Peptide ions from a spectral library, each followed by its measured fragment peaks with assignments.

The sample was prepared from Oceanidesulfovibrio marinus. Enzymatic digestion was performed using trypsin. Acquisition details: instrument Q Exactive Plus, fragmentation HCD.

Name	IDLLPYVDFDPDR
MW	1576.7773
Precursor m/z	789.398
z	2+
ProductMz	Relative intensity	assignment
387.198	100	y3
342.202	86	b3
1123.505	68	y9
229.118	62	b2
175.119	34	y1
233.128	19	internal PY-CO
261.123	18	internal PY
649.294	15	y5
376.275	14
764.320	13	y6
863.390	10	y7
230.170	10
314.207	10	a3
201.123	9	a2
199.180	8	internal LL-CO
562.256	7	y9²⁺
684.883	7
1026.452	7	y8
120.081	6	Imm-F
427.291	6
737.313	5	internal PYVDFD
489.358	5
475.218	5	internal PYVD
360.191	5	internal PYV
370.172	5	y3-NH3
136.076	4	Imm-Y
1104.589	4
297.181	4
227.175	4	internal LL
248.180	4
749.405	4
784.923	4
934.480	3
110.072	3
296.197	3
183.149	3	internal LP-CO
1236.592	3	y10
502.227	3	y4
326.170	3
211.144	3	internal LP
Certainty: confident, 99%

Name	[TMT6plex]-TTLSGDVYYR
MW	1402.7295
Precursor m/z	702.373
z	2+
ProductMz	Relative intensity	assignment
175.119	100	y1
317.192	95
600.313	89	y4
804.429	76	b6
230.170	64	intact tag
136.075	50	Imm-Y
474.294	38
693.881	38
1246.647	35
1087.601	33
1247.623	29
903.497	25	b7
321.155	25	y2-NH3
693.383	23
331.216	22	b1
680.376	21
1245.658	21
158.092	20	y1-NH3
344.212	19
361.210	17
1066.559	15	b8
545.349	14	b3
644.356	13
1073.528	12	y9
859.396	12	y7
1060.583	12
432.264	12	b2
445.259	11
959.537	10
1229.627	10	b9
670.357	10
1174.608	10
1086.594	9
516.298	9
758.447	9
686.377	9
303.223	9	a1
484.219	8	y3-NH3
680.866	8
859.493	8
Certainty: confident, 99%

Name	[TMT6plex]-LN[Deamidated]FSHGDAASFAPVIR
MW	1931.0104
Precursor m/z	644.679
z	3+
ProductMz	Relative intensity	assignment
501.247	100	b7²⁺
110.071	83	Imm-H
458.280	80	b2
789.460	45	y7
536.766	41	b8²⁺
692.380	37	b4
248.180	34
230.170	28	intact tag
376.275	26
175.119	26	y1
1103.583	24	y11
484.323	24	y4
860.498	23	y8
572.283	21	b9²⁺
415.223	21	b5²⁺
702.430	21	y6
931.534	19	y9
401.226	19
555.360	18	y5
606.795	18	b10-H2O²⁺
443.733	18	b6²⁺
616.364	18
605.349	17	b3
345.196	16
502.237	15
136.075	14
120.081	14	Imm-F
343.253	13	b1
513.358	11
1046.564	11	y10
430.285	10	a2
406.218	10	b5-H2O²⁺
360.197	10
615.801	10	b10²⁺
522.768	9
489.359	9
674.368	9	b4-H2O
414.290	8
263.138	8
544.365	8
Certainty: confident, 99%

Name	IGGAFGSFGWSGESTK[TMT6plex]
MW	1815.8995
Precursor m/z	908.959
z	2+
ProductMz	Relative intensity	assignment
837.450	100	y6
1080.551	70	y8
750.418	58	y5
564.354	48	y3
376.275	37	y1
1227.619	30	y9
1023.529	29	y7
1371.672	27	y11
120.081	26	Imm-F
333.155	25	internal GGAF
271.176	22	a4
228.134	21	b3
401.217	20
477.322	20	y2
299.170	19	b4
230.170	18	intact tag
305.160	18
418.244	16
1314.651	14	y10
693.396	11	y4
390.176	11
823.522	10
530.349	9
572.282	9	b7-H2O
186.087	9	internal GGA
475.266	8
412.265	8
459.198	8
292.128	7	internal FGS
606.265	7
159.091	6	Imm-W
274.118	6	internal WS
373.223	6
362.181	6
819.439	6	y6-H2O
248.180	6
254.149	6
1518.741	5	y12
719.350	5	b8-H2O
458.238	5
Certainty: confident, 99%

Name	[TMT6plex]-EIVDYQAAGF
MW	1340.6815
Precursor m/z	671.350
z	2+
ProductMz	Relative intensity	assignment
136.076	100	Imm-Y
686.392	85	b4
1085.466	65
618.402	54
169.133	51
814.523	49
376.275	44
489.359	35
197.128	33
166.086	26	y1
223.108	24	y2
571.364	23	b3
407.765	23
849.455	22	b5
326.171	20
717.470	19
101.071	16	Imm-Q
292.129	16
230.170	15	intact tag
425.231	15
653.316	14
120.081	13	Imm-F
490.253	13
977.514	12	b6
754.363	11
472.296	11	b2
102.055	10	Imm-E
883.407	9
368.679	9
524.778	8
1198.549	8
736.352	7
200.103	6	internal AAG
361.210	6
600.393	6
181.097	6
251.102	5
143.081	5
433.202	5
279.097	5
Certainty: confident, 99%